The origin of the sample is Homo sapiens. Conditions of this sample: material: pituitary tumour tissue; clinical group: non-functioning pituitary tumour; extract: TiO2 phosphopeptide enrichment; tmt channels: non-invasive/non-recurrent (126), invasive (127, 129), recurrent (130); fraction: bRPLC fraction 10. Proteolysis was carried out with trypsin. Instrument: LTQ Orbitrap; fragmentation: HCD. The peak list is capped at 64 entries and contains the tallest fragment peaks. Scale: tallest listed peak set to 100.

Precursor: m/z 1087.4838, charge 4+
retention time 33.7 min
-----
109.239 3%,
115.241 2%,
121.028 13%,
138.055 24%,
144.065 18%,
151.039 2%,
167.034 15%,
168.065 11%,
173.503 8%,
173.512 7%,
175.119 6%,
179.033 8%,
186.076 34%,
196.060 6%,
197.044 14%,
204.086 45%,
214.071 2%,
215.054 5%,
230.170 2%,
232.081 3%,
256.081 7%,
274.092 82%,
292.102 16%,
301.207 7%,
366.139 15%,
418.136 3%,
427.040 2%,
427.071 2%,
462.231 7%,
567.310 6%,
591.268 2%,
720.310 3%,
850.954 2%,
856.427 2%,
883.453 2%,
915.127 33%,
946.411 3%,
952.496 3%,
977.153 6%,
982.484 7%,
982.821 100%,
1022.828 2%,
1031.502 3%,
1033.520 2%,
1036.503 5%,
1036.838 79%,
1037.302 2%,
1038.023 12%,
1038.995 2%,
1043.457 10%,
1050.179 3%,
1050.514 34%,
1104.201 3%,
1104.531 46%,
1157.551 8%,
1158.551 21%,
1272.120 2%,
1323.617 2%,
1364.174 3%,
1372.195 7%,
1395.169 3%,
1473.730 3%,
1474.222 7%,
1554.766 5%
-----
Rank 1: no confident match
Neutral mass: 4345.906 Da